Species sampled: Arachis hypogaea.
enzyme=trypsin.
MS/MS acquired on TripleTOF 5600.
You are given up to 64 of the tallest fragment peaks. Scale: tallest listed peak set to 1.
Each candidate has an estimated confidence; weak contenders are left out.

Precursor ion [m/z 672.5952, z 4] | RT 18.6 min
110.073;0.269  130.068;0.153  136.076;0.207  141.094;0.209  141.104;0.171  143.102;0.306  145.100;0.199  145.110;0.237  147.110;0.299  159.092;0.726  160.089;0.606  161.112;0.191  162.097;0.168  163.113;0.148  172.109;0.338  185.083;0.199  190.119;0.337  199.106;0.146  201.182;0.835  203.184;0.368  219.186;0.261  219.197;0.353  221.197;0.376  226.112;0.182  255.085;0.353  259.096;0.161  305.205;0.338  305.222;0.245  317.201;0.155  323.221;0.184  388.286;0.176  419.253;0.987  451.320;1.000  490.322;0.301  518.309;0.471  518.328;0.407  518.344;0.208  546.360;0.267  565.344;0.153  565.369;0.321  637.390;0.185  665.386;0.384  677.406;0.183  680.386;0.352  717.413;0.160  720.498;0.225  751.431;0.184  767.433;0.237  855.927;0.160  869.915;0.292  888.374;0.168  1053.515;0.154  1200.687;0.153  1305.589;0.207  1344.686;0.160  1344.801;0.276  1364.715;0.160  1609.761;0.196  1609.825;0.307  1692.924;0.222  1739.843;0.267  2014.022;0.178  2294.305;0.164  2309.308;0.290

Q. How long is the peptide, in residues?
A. Number of residues: 18.

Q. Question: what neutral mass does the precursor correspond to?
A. 2686.352 Da, i.e. (m/z − 1.00728) × 4.

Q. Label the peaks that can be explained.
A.
m/z 451.320: y1 +K[+304.2054]
m/z 565.369: y2 +N
m/z 680.386: y3 +D
m/z 751.431: y4 +A
m/z 419.253: b1 +[+304.2054]-N
m/z 518.328: b2 +V
m/z 665.386: b3 +F
m/z 1053.515: b6 +WSN[+0.9840]
m/z 1609.761: b11
m/z 869.915: b12 2+ +E
m/z 490.322: a2
m/z 637.390: a3
m/z 159.092: imm. W

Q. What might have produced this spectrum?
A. [+304.2054]-NVFWSN[+0.9840]GREVDEPTADNK[+304.2054]
Confidence: 95%

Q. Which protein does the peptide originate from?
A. Allene oxide synthase (Ahy_A03g016596, A0A445E3T0), residues 416 to 433.

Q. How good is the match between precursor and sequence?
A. m/z calculated: 672.5935. Resulting error: +2.6 ppm.

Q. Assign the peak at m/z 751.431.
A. The signal at m/z 751.431 is annotated y4: the last 4 residues (ADNK), charge 1+.

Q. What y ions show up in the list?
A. y1, y2, y3 and y4.